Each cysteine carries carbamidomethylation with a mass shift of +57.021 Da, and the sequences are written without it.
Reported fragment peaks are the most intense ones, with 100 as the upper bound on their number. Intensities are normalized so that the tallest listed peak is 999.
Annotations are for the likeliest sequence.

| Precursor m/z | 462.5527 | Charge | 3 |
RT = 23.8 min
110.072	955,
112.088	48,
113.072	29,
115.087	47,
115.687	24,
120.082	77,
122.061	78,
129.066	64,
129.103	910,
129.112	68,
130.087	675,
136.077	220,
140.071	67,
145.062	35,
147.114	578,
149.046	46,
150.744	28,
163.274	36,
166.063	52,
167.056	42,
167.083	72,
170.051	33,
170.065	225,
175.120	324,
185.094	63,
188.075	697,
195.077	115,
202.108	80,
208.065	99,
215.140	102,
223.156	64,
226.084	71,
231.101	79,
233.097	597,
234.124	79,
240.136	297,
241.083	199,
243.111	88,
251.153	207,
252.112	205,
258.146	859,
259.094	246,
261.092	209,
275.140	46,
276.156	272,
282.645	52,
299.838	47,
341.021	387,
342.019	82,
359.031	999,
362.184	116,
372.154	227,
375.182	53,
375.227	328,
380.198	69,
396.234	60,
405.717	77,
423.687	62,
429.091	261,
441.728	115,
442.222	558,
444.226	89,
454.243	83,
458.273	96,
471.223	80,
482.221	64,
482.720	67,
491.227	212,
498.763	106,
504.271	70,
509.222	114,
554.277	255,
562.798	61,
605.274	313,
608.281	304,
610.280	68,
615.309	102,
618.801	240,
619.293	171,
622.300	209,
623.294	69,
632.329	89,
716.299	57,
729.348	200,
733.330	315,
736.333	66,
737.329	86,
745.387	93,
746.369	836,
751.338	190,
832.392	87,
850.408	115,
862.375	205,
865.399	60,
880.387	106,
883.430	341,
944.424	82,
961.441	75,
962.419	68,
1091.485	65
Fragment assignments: y1 = 147.114, y2 = 276.156, y3 = 375.227, y4 = 504.271, y5 = 632.329, y6 = 746.369, y7 = 883.430, y7++ = 442.222, y8++ = 498.763, b2 = 261.092, y1-H2O = 129.103, y1-NH3 = 130.087, y2-H2O = 258.146, y5-NH3 = 615.309, y6-NH3 = 729.348, y9-H2O++ = 554.277, y10-H2O++ = 618.801, y10-NH3++ = 619.293, a2 = 233.097, int(ELH-H2O) = 362.184, int(NQE) = 372.154, int(ELH) = 380.198, int(NQEV) = 471.223, immonium H = 110.072
Peptide candidates: {"MEELHNQEVQ(deam)K": "99%"}
Elemental formula: C57H92N16O22S | Monoisotopic mass: 1384.6293 Da | Precursor error: +5.0 ppm | Intensity explained: 47%

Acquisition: Taxonomy: Homo sapiens. The proteins had been digested by trypsin. Fragmentation | HCD.